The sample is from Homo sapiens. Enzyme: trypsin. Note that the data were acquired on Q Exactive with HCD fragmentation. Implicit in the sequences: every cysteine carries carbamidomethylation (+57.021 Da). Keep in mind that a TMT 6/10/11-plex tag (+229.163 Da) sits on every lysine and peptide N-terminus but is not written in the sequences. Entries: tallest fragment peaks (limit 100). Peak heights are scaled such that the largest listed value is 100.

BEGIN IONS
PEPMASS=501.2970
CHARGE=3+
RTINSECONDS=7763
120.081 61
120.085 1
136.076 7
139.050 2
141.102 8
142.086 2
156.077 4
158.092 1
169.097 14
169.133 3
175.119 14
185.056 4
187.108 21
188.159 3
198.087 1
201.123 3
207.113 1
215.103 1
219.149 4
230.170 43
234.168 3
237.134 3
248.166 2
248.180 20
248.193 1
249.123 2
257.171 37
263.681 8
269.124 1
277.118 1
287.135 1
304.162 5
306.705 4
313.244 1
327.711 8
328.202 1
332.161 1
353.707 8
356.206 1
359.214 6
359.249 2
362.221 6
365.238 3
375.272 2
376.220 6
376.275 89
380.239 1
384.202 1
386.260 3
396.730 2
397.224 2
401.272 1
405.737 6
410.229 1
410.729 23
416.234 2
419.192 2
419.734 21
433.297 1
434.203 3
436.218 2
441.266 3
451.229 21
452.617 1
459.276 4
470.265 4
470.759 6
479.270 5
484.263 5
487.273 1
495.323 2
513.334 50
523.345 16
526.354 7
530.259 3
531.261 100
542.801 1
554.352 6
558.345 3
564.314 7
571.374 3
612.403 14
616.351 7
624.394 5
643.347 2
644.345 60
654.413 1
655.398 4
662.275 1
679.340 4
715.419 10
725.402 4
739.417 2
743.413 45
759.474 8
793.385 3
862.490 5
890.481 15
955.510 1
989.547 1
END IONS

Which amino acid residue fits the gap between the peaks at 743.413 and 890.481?
The residue mass of phenylalanine (F) is 147.068, which matches the gap of 147.068.

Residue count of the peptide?
9 residues long.

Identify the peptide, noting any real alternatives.
EGDIVFVHK (0.99)

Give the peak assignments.
376.28 y1 +K | 513.33 y2 +H | 257.17 y2^2+ | 612.40 y3 +V | 306.71 y3^2+ | 759.47 y4 +F | 380.24 y4^2+ | 359.21 b1 +E | 416.23 b2 +G | 531.26 b3 +D | 644.35 b4 +I | 743.41 b5 +V | 890.48 b6 +F | 989.55 b7 +V | 359.25 y1-NH3 | 495.32 y2-H2O | 725.40 b5-H2O | 616.35 a4 | 715.42 a5 | 862.49 a6 | 237.13 int VH | 384.20 int FVH | 120.08 imm F | 230.17 whole tag

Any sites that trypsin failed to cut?
It has none.